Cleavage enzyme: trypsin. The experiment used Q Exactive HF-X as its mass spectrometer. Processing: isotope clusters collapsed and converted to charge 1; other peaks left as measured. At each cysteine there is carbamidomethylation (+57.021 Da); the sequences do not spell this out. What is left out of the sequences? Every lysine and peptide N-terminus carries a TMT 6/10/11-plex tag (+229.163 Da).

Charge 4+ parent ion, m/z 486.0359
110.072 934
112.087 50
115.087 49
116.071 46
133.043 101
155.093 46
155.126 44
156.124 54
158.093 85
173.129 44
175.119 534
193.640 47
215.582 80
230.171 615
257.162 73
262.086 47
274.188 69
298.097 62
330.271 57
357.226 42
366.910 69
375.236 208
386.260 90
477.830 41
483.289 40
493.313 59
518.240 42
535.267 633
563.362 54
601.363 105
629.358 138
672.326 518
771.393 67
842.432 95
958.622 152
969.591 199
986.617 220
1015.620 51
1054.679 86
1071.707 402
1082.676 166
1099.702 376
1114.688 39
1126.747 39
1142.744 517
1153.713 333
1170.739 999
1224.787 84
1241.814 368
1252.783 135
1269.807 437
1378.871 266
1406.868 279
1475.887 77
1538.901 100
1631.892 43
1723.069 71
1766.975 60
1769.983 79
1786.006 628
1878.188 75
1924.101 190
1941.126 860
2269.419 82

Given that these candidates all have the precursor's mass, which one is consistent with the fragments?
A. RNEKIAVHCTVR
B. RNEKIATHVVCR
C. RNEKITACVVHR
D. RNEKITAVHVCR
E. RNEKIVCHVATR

RNEKIAVHCTVR, option A.

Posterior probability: 0.99
Annotated peaks:
y1	175.119
y2	274.188
y3	375.236
y4	535.267
y5	672.326
y6	771.393
y7	842.432
b1^2+	193.640
b3	629.358
b4	986.617
b5	1099.702
b6	1170.739
b7	1269.807
b8	1406.868
y1-NH3	158.093
y2-NH3	257.162
y3-H2O	357.226
y4-NH3	518.240
b2-NH3	483.289
b4-NH3	969.591
b5-NH3	1082.676
b6-NH3	1153.713
b7-NH3	1252.783
a3	601.363
a4	958.622
a5	1071.707
a6	1142.744
a7	1241.814
a8	1378.871
p	1941.126
internal CT	262.086
internal HC	298.097
imm H	110.072
imm R-NH3	112.087
imm C(cam)	133.043
tag ion	230.171